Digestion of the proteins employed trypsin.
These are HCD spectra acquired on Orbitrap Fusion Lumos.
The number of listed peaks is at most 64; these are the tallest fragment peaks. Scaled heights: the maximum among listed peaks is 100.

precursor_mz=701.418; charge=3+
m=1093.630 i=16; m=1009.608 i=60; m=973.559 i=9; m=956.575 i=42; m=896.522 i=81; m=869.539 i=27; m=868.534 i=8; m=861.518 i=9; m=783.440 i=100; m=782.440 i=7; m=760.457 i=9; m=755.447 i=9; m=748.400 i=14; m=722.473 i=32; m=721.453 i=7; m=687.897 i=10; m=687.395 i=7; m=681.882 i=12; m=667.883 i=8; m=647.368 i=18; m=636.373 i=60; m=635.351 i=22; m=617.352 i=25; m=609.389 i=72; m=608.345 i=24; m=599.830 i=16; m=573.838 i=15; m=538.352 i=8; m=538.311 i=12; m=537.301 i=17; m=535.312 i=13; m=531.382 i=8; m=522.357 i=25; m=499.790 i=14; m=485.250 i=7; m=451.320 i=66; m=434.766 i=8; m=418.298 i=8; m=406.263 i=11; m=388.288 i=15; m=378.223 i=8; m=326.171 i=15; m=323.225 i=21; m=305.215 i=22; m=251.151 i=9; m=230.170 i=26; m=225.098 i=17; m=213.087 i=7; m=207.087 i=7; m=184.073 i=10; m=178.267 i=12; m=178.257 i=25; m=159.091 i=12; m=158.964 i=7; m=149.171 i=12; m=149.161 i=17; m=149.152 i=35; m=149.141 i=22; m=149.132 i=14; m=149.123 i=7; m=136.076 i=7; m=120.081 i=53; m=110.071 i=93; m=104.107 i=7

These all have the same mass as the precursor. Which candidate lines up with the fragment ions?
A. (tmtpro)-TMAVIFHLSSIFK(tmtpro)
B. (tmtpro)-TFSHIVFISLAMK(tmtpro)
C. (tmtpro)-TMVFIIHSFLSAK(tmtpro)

C.

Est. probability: 99%
Fragment annotation: immonium H 110.071, immonium F 120.081, internal HS-H2O 207.087, internal HS 225.098, internal IH 251.151, intact tag 305.215, b1 406.263, y1 451.320, internal IHSF 485.250, y2 522.357, b2 537.301, y7-H2O^2 538.311, b7^2 573.838, b8-H2O^2 608.345, y3 609.389, b8^2 617.352, b3 636.373, b9-H2O^2 681.882, y4 722.473, a4 755.447, b4 783.440, a5 868.534, y5 869.539, b5 896.522, y6 956.575, b6 1009.608, y7 1093.630